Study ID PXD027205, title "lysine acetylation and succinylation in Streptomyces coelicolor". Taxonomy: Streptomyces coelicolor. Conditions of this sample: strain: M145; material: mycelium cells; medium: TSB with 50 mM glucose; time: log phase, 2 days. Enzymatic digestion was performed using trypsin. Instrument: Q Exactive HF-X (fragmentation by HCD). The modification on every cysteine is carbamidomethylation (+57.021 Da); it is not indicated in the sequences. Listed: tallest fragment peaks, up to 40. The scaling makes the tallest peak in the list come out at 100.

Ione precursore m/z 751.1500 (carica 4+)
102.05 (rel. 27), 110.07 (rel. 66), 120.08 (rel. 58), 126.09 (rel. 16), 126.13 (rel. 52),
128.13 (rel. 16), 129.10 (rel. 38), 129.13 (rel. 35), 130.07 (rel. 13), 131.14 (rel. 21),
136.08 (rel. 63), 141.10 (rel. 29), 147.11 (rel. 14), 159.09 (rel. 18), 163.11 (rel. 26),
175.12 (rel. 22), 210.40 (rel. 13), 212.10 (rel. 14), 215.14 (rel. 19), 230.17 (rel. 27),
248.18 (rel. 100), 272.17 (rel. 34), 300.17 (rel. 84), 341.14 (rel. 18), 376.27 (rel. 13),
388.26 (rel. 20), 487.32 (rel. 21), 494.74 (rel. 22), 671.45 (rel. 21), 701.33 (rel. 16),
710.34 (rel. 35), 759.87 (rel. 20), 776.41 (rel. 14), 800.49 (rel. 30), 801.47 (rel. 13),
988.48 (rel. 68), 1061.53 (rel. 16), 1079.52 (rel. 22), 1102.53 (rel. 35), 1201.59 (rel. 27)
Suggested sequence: ELSIK(ac)HDVDPNEVVAVGDEIEALVLQK
Probability correct: 90%
Competing matches: n/a
Precursor mass error: +1.8 ppm
Explained intensity: 33%
Cleavages seen: 8 of 26
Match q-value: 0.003
Protein: Small ribosomal subunit protein bS1 (rpsA, Q9S2K5)
Residues: 70-96
Taxon: Streptomyces coelicolor
Residues whose order the peaks leave open: E1-E12, V14-I20, L25-Q26
Identified fragments: {"102.05": "a1", "110.07": "immonium H", "126.09": "immonium K(ac)-NH3", "129.10": "y1-H2O", "147.11": "y1", "215.14": "a2", "341.14": "int PNE", "388.26": "y3", "487.32": "y4", "671.45": "y6", "701.33": "b12-H2O++", "710.34": "b12++", "759.87": "b13++", "800.49": "y7", "1061.53": "b9-H2O", "1201.59": "b22++"}